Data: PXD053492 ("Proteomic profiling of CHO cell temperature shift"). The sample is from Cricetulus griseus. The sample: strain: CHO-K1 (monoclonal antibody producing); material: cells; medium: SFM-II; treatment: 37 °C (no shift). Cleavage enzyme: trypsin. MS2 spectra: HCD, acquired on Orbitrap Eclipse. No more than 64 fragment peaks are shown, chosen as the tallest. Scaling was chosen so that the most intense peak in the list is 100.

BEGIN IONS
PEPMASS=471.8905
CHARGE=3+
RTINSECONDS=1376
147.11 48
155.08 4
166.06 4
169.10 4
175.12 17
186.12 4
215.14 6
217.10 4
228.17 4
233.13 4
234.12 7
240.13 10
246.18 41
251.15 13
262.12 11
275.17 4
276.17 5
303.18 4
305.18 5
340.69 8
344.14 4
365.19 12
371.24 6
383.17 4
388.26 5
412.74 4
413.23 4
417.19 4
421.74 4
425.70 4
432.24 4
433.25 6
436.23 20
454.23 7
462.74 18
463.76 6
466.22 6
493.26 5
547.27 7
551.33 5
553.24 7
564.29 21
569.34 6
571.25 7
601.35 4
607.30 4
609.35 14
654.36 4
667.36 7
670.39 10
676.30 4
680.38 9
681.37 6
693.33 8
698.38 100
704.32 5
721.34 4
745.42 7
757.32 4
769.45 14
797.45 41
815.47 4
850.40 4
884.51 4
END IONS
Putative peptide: IHNQNNEQAW(kyn)R, 90%
Mods: oxidation to kynurenine on W10 | Molecular formula: C58H88N22O20 | Calculated mass: 1412.6545 Da | Error: -3.4 ppm | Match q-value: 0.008 | Protein's organism: Cricetulus griseus | Precursor neutral mass: 1412.650 Da
Matched peaks:
| m/z | ion |
|---|---|
| 175.12 | y1 |
| 251.15 | b2 |
| 365.19 | b3 |
| 417.19 | b7-NH3(2+) |
| 425.70 | b7(2+) |
| 436.23 | y3 |
| 466.22 | parent-NH3(3+) |
| 493.26 | b4 |
| 547.27 | y4-NH3 |
| 564.29 | y4 |
| 607.30 | b5 |
| 676.30 | y5-NH3 |
| 693.33 | y5 |
| 704.32 | b6-NH3 |
| 721.34 | b6 |